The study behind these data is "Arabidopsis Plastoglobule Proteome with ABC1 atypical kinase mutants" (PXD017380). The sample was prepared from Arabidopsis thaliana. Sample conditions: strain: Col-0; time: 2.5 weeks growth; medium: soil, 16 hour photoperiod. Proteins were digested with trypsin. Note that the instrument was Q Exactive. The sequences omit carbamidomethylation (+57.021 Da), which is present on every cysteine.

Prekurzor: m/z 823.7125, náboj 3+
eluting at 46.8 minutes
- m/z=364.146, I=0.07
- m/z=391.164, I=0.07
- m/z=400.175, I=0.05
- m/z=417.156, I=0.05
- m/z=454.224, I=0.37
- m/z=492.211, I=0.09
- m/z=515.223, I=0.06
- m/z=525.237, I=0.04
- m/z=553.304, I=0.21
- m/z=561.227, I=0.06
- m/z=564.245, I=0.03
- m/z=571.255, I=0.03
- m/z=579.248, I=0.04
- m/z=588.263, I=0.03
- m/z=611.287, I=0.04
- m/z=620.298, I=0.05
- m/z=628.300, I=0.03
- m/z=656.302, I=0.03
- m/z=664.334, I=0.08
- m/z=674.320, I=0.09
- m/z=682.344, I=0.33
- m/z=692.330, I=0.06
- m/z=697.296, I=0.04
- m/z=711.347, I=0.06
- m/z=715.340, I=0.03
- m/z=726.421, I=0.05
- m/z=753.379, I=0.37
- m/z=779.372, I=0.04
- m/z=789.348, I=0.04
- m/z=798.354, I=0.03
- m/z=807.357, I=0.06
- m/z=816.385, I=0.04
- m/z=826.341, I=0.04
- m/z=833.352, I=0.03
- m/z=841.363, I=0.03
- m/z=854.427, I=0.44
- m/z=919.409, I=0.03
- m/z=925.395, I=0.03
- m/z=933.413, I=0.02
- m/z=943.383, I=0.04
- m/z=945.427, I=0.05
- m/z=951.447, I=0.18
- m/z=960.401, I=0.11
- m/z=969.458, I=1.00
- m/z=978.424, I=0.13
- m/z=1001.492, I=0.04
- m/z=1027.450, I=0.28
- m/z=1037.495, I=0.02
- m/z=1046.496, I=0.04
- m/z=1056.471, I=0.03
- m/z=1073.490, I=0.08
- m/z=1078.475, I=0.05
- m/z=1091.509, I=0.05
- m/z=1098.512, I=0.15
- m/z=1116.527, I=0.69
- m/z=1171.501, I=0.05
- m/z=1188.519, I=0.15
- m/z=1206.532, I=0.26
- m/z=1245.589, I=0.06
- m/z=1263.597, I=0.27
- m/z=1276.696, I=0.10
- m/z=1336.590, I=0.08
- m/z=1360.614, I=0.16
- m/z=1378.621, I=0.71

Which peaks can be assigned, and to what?
b4 at 391.164, b5 at 492.211, y5 at 553.304, b6 at 579.248, y6-H2O at 664.334, b7-H2O at 674.320, y6 at 682.344, b7 at 692.330, y7 at 753.379, b8-H2O at 789.348, b8 at 807.357, y8 at 854.427, y9-H2O at 951.447, b10-H2O at 960.401, y9 at 969.458, b10 at 978.424, b11-H2O at 1073.490, b11 at 1091.509, y10-H2O at 1098.512, y10 at 1116.527, b12-H2O at 1188.519, b12 at 1206.532, y11-H2O at 1245.589, y11 at 1263.597, y12-H2O at 1360.614, y12 at 1378.621

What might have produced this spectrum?
GAFDTSLDNGIDFFDTAEVYGSK
Confidence: almost certain, 99%

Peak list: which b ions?
b4, b5, b6, b7, b8, b10, b11 and b12.

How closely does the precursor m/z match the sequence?
Calculated m/z: 823.7079; error: +5.5 ppm.

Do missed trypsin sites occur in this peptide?
Zero missed sites.